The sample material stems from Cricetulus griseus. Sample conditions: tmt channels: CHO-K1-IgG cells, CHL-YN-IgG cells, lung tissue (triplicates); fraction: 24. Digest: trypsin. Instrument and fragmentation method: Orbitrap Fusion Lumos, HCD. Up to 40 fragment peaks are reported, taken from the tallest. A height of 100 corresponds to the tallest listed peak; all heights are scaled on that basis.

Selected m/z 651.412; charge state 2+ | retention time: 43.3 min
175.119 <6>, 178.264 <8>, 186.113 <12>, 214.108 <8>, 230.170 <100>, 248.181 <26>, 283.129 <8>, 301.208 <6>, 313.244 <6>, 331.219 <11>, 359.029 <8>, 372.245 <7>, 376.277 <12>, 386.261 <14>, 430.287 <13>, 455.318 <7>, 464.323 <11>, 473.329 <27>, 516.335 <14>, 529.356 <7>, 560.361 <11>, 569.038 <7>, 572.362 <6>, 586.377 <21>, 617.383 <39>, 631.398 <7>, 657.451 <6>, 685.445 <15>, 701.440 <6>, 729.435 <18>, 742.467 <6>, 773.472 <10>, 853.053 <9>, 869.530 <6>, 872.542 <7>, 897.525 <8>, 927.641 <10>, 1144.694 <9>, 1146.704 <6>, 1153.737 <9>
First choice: [TMT6plex]-TVVGVPSGK[TMT6plex] (high)
Mods: a TMT 6/10/11-plex tag on the N-terminus and a TMT 6/10/11-plex tag on K9; Elemental formula: C53[13C]8H106N12[15N]2O16; Monoisotopic mass: 1300.8120 Da; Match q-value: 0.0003; Neutral mass: 1300.809 Da
Assigned peaks:
175.119 <6> "?", 178.264 <8> "?", 186.113 <12> "?", 214.108 <8> "?", 230.170 <100> "cleaved tag", 248.181 <26> "?", 283.129 <8> "?", 301.208 <6> "?", 313.244 <6> "?", 331.219 <11> "b1", 359.029 <8> "?", 372.245 <7> "?", 376.277 <12> "y1", 386.261 <14> "?", 430.287 <13> "b2", 455.318 <7> "?", 464.323 <11> "?", 473.329 <27> "?", 516.335 <14> "?", 529.356 <7> "b3", 560.361 <11> "?", 569.038 <7> "?", 572.362 <6> "?", 586.377 <21> "b4", 617.383 <39> "y4", 631.398 <7> "?", 657.451 <6> "a5", 685.445 <15> "b5", 701.440 <6> "?", 729.435 <18> "?", 742.467 <6> "?", 773.472 <10> "y6", 853.053 <9> "?", 869.530 <6> "b7", 872.542 <7> "y7", 897.525 <8> "?", 927.641 <10> "?", 1144.694 <9> "?", 1146.704 <6> "?", 1153.737 <9> "?"